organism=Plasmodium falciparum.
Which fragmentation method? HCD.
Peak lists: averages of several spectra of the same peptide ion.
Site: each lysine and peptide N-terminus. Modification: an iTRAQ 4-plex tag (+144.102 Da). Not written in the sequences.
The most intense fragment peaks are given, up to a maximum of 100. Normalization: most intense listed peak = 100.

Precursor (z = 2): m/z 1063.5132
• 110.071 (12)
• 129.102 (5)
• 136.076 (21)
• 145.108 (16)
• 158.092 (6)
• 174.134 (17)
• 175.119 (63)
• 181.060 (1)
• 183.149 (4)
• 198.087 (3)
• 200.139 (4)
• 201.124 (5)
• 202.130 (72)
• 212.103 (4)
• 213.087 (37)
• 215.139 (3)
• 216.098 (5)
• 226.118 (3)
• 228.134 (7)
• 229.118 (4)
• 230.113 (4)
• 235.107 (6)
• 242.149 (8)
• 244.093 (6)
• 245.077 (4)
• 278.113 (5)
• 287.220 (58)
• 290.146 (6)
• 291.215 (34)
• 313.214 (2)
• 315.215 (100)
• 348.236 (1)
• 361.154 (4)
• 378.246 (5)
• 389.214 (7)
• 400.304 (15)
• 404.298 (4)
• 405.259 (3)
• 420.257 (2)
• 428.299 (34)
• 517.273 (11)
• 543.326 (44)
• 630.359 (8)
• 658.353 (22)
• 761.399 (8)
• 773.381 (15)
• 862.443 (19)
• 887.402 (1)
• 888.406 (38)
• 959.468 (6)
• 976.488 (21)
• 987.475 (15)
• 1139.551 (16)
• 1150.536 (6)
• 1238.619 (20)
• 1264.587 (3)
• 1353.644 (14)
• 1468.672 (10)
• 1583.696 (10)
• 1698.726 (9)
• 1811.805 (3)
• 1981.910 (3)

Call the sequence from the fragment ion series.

Precursor neutral mass is 2125.012 Da (m/z 1063.5132, charge state 2+).

The y-ion series, read from the C-terminus, with a start of 19.018 (water plus a proton):
y1 175.119: +156.101 = R
y2 290.146: +115.027 = D
y3 389.214: +99.068 = V
y4 517.273: +128.059 = Q
y5 630.359: +113.086 = L/I
y6 761.399: +131.040 = M
y7 862.443: +101.044 = T
y8 976.488: +114.045 = N
y9 1139.551: +163.063 = Y
y10 1238.619: +99.068 = V
y11 1353.644: +115.025 = D
y12 1468.672: +115.028 = D
y13 1583.696: +115.024 = D
y14 1698.726: +115.030 = D
y15 1811.805: +113.079 = L/I
Last y -> MH+ (whole peptide): 314.21 = a gap that fits A + V, or G + L/I, after taking off the terminal +144.10 (order open)

With a proton (1.007) as the starting point, the b ladder from the N-terminus reads:
b1 202.130: +201.123 = G with the terminal +144.10
b2 315.215: +113.085 = L/I
b3 428.299: +113.084 = L/I
b4 543.326: +115.027 = D
b5 658.353: +115.027 = D
b6 773.381: +115.028 = D
b7 888.406: +115.025 = D
b8 987.475: +99.069 = V
b9 1150.536: +163.061 = Y
b10 1264.587: +114.051 = N

Peptide matched to the spectrum: GIIDDDDVYNTMLQVDR, computed mass 2125.012 Da. The ladders do not distinguish L from I.

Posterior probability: 99%
Fragment ions:
y1 +R 175.119
y2 +D 290.146
y3 +V 389.214
y4 +Q 517.273
y5 +L 630.359
y6 +M 761.399
y7 +T 862.443
y8 +N 976.488
y9 +Y 1139.551
y10 +V 1238.619
y11 +D 1353.644
y12 +D 1468.672
y13 +D 1583.696
y14 +D 1698.726
y15 +I 1811.805
b1 +G 202.130
b2 +I 315.215
b3 +I 428.299
b4 +D 543.326
b5 +D 658.353
b6 +D 773.381
b7 +D 888.406
b8 +V 987.475
b9 +Y 1150.536
b10 +N 1264.587
y1-NH3 158.092
y8-NH3 959.468
a1 174.134
a2 287.220
a3 400.304
internal-NT-H2O 198.087
internal-QV-CO 200.139
internal-ID-CO 201.124
internal-NT 216.098
internal-QV 228.134
internal-ID 229.118
internal-LQ 242.149
internal-YN 278.113
Imm-Y 136.076
cleaved tag 145.108